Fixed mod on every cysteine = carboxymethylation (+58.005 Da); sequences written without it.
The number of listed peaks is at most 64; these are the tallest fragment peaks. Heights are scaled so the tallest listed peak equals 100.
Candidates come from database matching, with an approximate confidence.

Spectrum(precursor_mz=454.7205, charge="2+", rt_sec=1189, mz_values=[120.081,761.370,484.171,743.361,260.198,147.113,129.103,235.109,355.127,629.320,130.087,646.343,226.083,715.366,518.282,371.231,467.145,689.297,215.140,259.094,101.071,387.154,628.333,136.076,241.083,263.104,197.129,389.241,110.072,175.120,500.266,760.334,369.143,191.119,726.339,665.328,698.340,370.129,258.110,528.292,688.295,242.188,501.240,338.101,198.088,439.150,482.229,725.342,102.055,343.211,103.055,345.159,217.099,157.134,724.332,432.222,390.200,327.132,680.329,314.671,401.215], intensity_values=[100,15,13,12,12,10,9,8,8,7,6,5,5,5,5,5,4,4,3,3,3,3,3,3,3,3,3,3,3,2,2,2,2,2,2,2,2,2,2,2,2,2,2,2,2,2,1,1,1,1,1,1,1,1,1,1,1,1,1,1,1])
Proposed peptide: FS(+27.99)QEEIK
Certainty: probable
Other contenders: (+27.99)-FSQEEIK, outside chance
The fragments leave the site open.
Mods: formylation on S2
Formula: C40H61N9O15
Monoisotopic mass: 907.4287 Da
Share of listed intensity explained: 70%
Bond coverage: 6 of 6
Assignments (first sequence): 120.08 [imm(F)] | 761.37 [y6] | 743.36 [y6-H2O] | 260.20 [y2] | 147.11 [y1] | 129.10 [y1-H2O] | 235.11 [a2] | 629.32 [y5-NH3] | 130.09 [y1-NH3] | 646.34 [y5] | 518.28 [y4] | 371.23 [y3-H2O] | 259.09 [EE internal] | 101.07 [imm(Q)] | 387.15 [QEE internal] | 628.33 [y5-H2O] | 241.08 [EE-H2O internal] | 263.10 [b2] | 389.24 [y3] | 369.14 [QEE-H2O internal] | 258.11 [QE internal] | 242.19 [y2-H2O] | 102.06 [imm(E)] | 314.67 [y5-H2O(2+)]

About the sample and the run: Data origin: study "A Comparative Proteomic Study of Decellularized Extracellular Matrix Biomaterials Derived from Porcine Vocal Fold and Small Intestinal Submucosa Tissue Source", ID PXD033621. Organism(s): Sus scrofa. Experimental condition: material: vocal fold; treatment: decellularized. Peptides were produced with trypsin as the protease. Mass spectrometer: Orbitrap Fusion.